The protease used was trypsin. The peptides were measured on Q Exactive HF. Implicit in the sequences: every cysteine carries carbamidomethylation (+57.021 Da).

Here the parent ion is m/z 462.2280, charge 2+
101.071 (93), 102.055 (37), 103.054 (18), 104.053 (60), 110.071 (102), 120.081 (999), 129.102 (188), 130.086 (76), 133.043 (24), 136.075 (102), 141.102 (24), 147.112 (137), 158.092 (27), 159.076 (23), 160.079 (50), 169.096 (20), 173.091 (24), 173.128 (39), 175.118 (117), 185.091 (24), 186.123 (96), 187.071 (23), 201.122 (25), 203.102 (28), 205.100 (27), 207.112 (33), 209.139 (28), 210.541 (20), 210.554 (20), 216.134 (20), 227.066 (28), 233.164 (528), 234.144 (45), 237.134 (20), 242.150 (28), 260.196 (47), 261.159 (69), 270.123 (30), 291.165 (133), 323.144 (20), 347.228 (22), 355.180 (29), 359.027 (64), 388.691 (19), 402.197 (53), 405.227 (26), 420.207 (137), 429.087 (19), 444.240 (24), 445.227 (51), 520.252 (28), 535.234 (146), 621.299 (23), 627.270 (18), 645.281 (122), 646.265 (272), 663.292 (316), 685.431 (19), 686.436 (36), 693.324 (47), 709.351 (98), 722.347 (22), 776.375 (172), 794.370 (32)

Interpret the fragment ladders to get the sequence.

Precursor m/z 462.2280, charge 2+, neutral mass 922.441 Da.

y ions, from the C-terminus, starting at water plus a proton (19.018):
y1 147.112: +128.094 = K
y2 234.144: +87.032 = S
y3 291.165: +57.021 = G
y4 420.207: +129.042 = E
y5 535.234: +115.027 = D
y6 663.292: +128.058 = Q
y7 776.375: +113.083 = L/I
Delta mass, final y ion to intact peptide (MH+): 147.07 = F

Record: peptide FLQDEGSK, matched; mass 922.440 Da, calculated. The mass differences alone cannot distinguish L from I.

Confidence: 99%
Marked peaks: 147.112 y1 | 234.144 y2 | 291.165 y3 | 420.207 y4 | 535.234 y5 | 663.292 y6 | 776.375 y7 | 388.691 y7^2 | 261.159 b2 | 129.102 y1-H2O | 130.086 y1-NH3 | 216.134 y2-H2O | 402.197 y4-H2O | 645.281 y6-H2O | 646.265 y6-NH3 | 323.144 y6-H2O^2 | 233.164 a2 | 159.076 internal EG-CO | 187.071 internal EG | 242.150 internal LQ | 101.071 Q immonium | 102.055 E immonium | 120.081 F immonium
Likely co-fragmented peptide: EATTDMVR [z=2] - 175.118 y1 | 405.227 y3 | 520.252 y4 | 621.299 y5 | 722.347 y6